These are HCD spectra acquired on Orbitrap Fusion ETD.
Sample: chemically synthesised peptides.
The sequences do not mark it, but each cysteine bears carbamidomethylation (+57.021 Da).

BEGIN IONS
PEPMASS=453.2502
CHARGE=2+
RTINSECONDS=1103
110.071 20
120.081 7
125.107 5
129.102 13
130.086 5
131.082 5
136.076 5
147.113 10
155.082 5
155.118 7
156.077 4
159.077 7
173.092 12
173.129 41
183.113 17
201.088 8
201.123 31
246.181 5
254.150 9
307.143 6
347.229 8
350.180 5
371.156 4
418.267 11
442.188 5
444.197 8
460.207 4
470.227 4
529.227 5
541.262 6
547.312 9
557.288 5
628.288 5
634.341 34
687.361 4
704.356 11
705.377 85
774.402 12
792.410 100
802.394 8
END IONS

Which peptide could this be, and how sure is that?
LSASEATVK
Reliability: 0.99

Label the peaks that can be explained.
y1 147.11 | y2 246.18 | y3 347.23 | y4 418.27 | y5 547.31 | y6 634.34 | y7 705.38 | y8 792.41 | b2 201.12 | y1-H2O 129.10 | y1-NH3 130.09 | y7-H2O 687.36 | y8-H2O 774.40 | b2-H2O 183.11 | b3-H2O 254.15 | b5-H2O 470.23 | b6-H2O 541.26 | a2 173.13 | internal SA-CO 131.08 | internal AT-H2O 155.08 | internal SA 159.08 | internal AT 173.09 | internal EA 201.09

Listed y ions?
y1, y2, y3, y4, y5, y6, y7 and y8.

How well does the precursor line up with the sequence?
The calculated m/z equals 453.2506; accordingly, the error equals -0.8 ppm.